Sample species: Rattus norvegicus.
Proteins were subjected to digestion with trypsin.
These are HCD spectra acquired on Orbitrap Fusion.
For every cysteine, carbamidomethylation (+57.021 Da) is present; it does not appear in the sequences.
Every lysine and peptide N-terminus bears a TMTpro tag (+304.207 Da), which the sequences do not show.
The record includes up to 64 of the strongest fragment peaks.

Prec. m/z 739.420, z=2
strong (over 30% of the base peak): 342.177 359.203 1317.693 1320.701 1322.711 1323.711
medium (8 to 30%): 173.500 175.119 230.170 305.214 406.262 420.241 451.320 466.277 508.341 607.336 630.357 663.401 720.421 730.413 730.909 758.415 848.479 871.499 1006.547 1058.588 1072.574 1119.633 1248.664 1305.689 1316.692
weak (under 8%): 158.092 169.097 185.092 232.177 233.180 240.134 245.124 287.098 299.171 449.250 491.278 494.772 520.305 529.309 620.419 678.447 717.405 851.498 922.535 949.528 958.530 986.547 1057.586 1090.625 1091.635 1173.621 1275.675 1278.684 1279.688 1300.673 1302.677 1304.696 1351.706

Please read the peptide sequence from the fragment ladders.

For precursor m/z 739.420 and charge 2+: neutral mass 1476.825 Da.

y ions: C-terminus first, starting mass water plus a proton (19.018):
y1 175.119: +156.101 = R
y3 359.203: +184.084 = a gap (could be P + S, in either order)
y5 529.309: +170.106 = a gap (could be A + V, or G + L/I, in either order)
y6 630.357: +101.048 = T
y7 758.415: +128.058 = Q
y8 871.499: +113.084 = L/I
y9 958.530: +87.031 = S
y10 1072.574: +114.044 = N
Difference between MH+ and the last y ion: 405.26 = T with the terminal +304.21

b ions, from the N-terminus, starting at a proton (1.007):
b1 406.262: +405.255 = T with the terminal +304.21
b2 520.305: +114.043 = N
b3 607.336: +87.031 = S
b4 720.421: +113.085 = L/I
b5 848.479: +128.058 = Q
b6 949.528: +101.049 = T
b7 1006.547: +57.019 = G
b8 1119.633: +113.086 = L/I
Last b -> MH+ - H2O (whole peptide): 340.19 = unidentified residues

Reading, N- to C-terminus: TNSLQTGL<gap 184.084>R (unresolved stretches are given as masses). Any L could be I.

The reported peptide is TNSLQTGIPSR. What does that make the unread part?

184.084 = PS (calculated 184.085)
Its calculated mass is 1476.822 Da, and the precursor gives 1476.825.

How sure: near certain, 99%
Ion assignments: {"158.092": "y1-NH3", "175.119": "y1", "245.124": "y2-NH3", "305.214": "whole tag", "342.177": "y3-NH3", "359.203": "y3", "406.262": "b1", "520.305": "b2", "529.309": "y5", "607.336": "b3", "630.357": "y6", "720.421": "b4", "730.413": "p-H2O^2", "730.909": "p-NH3^2", "758.415": "y7", "848.479": "b5", "871.499": "y8", "949.528": "b6", "958.530": "y9", "1006.547": "b7", "1072.574": "y10", "1091.635": "a8", "1119.633": "b8"}